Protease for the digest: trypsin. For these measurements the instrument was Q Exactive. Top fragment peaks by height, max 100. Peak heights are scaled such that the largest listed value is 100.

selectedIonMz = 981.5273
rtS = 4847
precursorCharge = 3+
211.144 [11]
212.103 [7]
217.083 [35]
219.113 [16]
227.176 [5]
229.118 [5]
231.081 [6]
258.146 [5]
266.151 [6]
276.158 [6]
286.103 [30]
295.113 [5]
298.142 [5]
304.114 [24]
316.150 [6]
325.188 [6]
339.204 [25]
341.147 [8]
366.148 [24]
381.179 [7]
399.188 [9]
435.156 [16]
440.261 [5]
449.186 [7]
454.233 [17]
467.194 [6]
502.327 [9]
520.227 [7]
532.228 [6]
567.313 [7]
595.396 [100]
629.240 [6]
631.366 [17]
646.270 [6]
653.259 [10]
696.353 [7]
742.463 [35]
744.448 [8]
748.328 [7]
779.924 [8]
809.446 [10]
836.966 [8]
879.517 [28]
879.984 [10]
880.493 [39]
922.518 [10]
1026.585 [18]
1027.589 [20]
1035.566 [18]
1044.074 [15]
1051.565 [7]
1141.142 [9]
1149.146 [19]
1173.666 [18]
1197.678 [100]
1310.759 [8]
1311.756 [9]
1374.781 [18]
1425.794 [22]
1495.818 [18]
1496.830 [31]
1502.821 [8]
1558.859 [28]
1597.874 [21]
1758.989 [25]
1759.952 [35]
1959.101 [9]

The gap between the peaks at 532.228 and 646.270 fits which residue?
The step is 114.042; asparagine (N) has residue mass 114.043 and matches it.

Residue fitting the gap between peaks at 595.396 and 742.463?
Measured gap 147.067 versus residue mass 147.068: a match to phenylalanine (F).

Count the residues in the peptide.
26 residues in total.

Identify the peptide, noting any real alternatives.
{"SESLDNPIQTVSLGQSLFFHFPPLLR": "99%"}

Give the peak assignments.
  211.144 PI internal
  212.103 NP internal
  217.083 b2
  227.176 LL internal
  229.118 LD internal
  258.146 SLG internal
  286.103 b3-H2O
  298.142 SLD-H2O internal
  304.114 b3
  316.150 SLD internal
  325.188 NPI internal
  339.204 PIQ internal
  399.188 b4-H2O
  440.261 y7(2+)
  532.228 b5
  595.396 y5
  629.240 b6-NH3
  646.270 b6
  742.463 y6
  779.924 y13(2+)
  879.517 y7
  879.984 y15(2+)
  1026.585 y8
  1027.589 y8 isotope
  1035.566 y18-NH3(2+)
  1044.074 y18(2+)
  1149.146 y20(2+)
  1173.666 y9
  1558.859 y13
  1758.989 y15
  1959.101 y17

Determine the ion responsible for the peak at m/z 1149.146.
For m/z 1149.146, the assignment is y20(2+): the last 20 residues (PIQTVSLGQSLFFHFPPLLR), charge 2+.

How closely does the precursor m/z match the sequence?
The m/z calculates to 981.5185, so the error is +8.9 ppm.

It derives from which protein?
BOS complex subunit NOMO1 (Nomo1, Q6GQT9), residues 1072 to 1097.